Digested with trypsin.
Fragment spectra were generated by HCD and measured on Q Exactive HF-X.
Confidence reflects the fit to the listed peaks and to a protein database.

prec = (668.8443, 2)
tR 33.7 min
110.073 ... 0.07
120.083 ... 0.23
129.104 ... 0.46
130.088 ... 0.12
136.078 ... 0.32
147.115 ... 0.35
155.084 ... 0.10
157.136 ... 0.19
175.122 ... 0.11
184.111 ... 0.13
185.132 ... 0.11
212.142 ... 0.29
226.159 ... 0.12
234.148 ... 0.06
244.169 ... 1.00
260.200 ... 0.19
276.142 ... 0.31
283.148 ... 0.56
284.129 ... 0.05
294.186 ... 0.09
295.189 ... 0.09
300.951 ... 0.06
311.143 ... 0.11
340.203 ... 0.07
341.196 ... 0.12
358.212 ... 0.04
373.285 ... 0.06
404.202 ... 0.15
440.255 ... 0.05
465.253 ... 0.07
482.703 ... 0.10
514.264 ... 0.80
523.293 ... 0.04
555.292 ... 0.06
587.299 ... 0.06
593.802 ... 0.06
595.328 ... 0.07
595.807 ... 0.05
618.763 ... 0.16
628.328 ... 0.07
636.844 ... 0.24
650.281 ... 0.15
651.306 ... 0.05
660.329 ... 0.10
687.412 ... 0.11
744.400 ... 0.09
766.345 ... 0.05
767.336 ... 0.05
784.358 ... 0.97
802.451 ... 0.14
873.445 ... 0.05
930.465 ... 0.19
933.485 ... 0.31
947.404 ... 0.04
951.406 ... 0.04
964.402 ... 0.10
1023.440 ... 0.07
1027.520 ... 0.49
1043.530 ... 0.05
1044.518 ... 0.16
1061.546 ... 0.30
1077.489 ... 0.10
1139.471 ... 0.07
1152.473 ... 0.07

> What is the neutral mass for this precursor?
1335.674 Da, where the mass equals 2 times (m/z − 1.00728).

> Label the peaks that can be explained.
y1-H2O = 129.10 | y1-NH3 = 130.09 | y1 = 147.12 | b2-CH4SO = 212.14 | y2 = 260.20 | b2 = 276.14 | b3-CH4SO = 340.20 | y3 = 373.29 | b3 = 404.20 | b8(2+) = 482.70 | y10(2+) = 595.33 | parent-CH4SO(2+) = 636.84 | parent-NH3(2+) = 660.33 | y6 = 687.41 | y8 = 933.49 | b8 = 964.40 | y9-H2O = 1043.53 | y9-NH3 = 1044.52 | y9 = 1061.55 | b9 = 1077.49

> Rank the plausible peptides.
M[+15.9949]KQMDANEIIK
How sure: confident
Lower-ranked matches: none

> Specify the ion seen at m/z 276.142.
The signal at m/z 276.142 is annotated b2: the first 2 residues (MK), charge 1+.

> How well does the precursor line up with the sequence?
+16.0 ppm, based on a calculated m/z of 668.8336.

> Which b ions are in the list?
b2, b3, b8 and b9.

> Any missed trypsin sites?
1 left uncut: after K2.